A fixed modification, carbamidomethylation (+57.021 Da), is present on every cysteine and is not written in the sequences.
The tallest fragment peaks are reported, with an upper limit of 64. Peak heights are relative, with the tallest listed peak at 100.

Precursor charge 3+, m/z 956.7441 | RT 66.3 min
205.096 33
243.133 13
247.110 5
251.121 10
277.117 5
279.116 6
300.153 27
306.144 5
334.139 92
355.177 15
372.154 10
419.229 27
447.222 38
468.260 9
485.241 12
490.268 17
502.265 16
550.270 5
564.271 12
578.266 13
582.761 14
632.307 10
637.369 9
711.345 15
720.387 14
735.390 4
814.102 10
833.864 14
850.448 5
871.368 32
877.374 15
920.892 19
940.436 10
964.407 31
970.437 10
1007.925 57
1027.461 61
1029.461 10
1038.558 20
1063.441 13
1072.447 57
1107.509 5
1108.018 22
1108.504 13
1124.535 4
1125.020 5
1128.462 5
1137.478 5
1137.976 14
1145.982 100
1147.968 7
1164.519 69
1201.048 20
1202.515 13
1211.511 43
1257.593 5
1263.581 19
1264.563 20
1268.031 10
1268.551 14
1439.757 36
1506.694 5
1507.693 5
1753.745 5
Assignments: 205.096: b2; 243.133: EL internal; 251.121: MF-28 internal; 277.117: FE internal; 279.116: MF internal; 300.153: GEL internal; 306.144: a3; 334.139: b3; 419.229: a4; 447.222: b4; 550.270: a5; 564.271: y6; 578.266: b5; 582.761: y11^2+; 711.345: y7; 833.864: y15^2+; 871.368: y8; 877.374: y16^2+; 920.892: y17^2+; 964.407: y18^2+; 970.437: y9; 1007.925: y19^2+; 1027.461: y10; 1063.441: y20-18^2+; 1072.447: y20^2+; 1137.478: y21-17^2+; 1137.976: y21-17^2+ isotope; 1145.982: y21^2+; 1164.519: y11; 1202.515: b11; 1211.511: y22^2+; 1263.581: y12; 1268.031: y23^2+; 1506.694: y14; 1507.693: y14 isotope; 1753.745: y16
Best candidate: FGELMFESSSSCGWVHGVCFSASGSR
ID confidence: confident
Mods: only the fixed ones
Formula: C123H178N34O40S3
Monoisotopic mass: 2867.2102 Da
Precursor error: +0.1 ppm
Bond coverage: 18 of 25
Protein match: Actin-related protein 2/3 complex subunit 1B (ARPC1B, O15143)
Location: 191-216
Observed mass: 2867.210 Da
Residues the ladder does not order: F1-G2, G13-W14, S21-R26

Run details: The sample was obtained from Homo sapiens. Sample conditions: strain: HCA2-hTert; material: primary fibroblasts; genotype: ATG5 knockout; treatment: heavy SILAC labeling (13C6 Arg, 13C6 Lys); time: 4 days of labeling; medium: SILAC MEM with 15% dialyzed FBS; setting: confluent quiescent culture; fraction: 8. How were the ions fragmented? By HCD.